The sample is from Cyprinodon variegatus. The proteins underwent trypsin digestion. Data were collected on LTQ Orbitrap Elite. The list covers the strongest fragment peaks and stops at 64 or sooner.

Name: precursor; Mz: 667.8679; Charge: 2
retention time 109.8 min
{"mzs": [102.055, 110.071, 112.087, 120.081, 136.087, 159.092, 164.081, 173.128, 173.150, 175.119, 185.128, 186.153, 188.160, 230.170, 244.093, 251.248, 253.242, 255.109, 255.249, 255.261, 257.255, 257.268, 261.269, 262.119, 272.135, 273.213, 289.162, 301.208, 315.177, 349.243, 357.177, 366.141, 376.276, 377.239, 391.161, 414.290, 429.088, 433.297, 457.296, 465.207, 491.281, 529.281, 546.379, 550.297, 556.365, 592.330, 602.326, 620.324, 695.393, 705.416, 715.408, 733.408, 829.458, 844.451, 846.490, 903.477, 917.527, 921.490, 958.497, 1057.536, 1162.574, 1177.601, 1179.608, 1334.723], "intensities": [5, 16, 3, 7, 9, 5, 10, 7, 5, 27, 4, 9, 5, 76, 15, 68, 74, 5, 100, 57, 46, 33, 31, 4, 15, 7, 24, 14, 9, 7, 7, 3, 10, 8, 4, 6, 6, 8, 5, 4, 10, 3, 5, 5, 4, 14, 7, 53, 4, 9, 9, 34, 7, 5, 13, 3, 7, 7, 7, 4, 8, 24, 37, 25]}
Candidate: [TMT6plex]-FNEILAENR [near certain, 99%]
Modified residues: a TMT 6/10/11-plex tag on the N-terminus
Calculated mass: 1333.7193 Da
Precursor error: +1.5 ppm
Matched intensity: 36%
Bond coverage: 8 of 8
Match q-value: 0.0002
From protein: 5-demethoxyubiquinone hydroxylase, mitochondrial (COQ7, A0A3Q2DCW7)
Organism: Cyprinodon variegatus
Order taken from the database: none
Ion assignments: 175.119 -> y1 | 289.162 -> y2 | 602.326 -> y5 | 715.408 -> y6 | 844.451 -> y7 | 958.497 -> y8 | 377.239 -> b1 | 491.281 -> b2 | 620.324 -> b3 | 733.408 -> b4 | 846.490 -> b5 | 917.527 -> b6 | 272.135 -> y2-NH3 | 829.458 -> b5-NH3 | 349.243 -> a1 | 592.330 -> a3 | 705.416 -> a4 | 1334.723 -> parent | 357.177 -> internal-NEI | 102.055 -> imm. E | 112.087 -> imm. R-NH3 | 120.081 -> imm. F | 230.170 -> whole tag